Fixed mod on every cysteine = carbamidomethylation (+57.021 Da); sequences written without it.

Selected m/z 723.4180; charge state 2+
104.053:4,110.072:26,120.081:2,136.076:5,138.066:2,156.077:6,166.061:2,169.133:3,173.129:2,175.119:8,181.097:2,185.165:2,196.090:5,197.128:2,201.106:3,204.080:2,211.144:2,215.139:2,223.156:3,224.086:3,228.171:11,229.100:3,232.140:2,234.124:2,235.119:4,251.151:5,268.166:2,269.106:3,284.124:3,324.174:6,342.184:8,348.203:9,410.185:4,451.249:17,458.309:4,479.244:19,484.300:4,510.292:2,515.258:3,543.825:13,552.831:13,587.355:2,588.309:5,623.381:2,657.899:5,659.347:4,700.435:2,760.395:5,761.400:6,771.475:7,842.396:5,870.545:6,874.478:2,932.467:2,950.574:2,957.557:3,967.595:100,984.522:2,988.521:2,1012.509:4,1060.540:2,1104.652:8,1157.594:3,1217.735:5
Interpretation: MPLHPVAIELLGR - 0.99
Modified residues: none | Share of listed intensity explained: 75% | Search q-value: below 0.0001 | Protein match: L-threonylcarbamoyladenylate synthase (FRAAL5943, Q0RDA2) | Location: 122-134 | Species: Frankia alni | Order taken from the database: none
Fragment assignments: 175.119 = y1+; 232.140 = y2+; 458.309 = y4+; 587.355 = y5+; 700.435 = y6+; 771.475 = y7+; 870.545 = y8+; 967.595 = y9+; 484.300 = y9++; 1104.652 = y10+; 552.831 = y10++; 1217.735 = y11+; 657.899 = y12++; 229.100 = b2+; 342.184 = b3+; 479.244 = b4+; 988.521 = b9+; 950.574 = y9-NH3+; 543.825 = y10-H2O++; 324.174 = b3-H2O+; 201.106 = a2+; 451.249 = a4+; 169.133 = PV-CO internal; 197.128 = PV internal; 211.144 = PL internal; 223.156 = LH-CO internal; 235.119 = HP internal; 251.151 = LH internal; 268.166 = PVA internal; 348.203 = PLH internal; 510.292 = PVAIE internal; 623.381 = PVAIEL internal; 104.053 = imm(M); 110.072 = imm(H)

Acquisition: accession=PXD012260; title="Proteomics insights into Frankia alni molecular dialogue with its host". Sampled organism(s): Frankia alni ACN14a. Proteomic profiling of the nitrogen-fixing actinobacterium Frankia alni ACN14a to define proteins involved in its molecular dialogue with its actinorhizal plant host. Sample conditions: strain: ACN14a. The proteins underwent trypsin digestion. Data were collected on Q Exactive.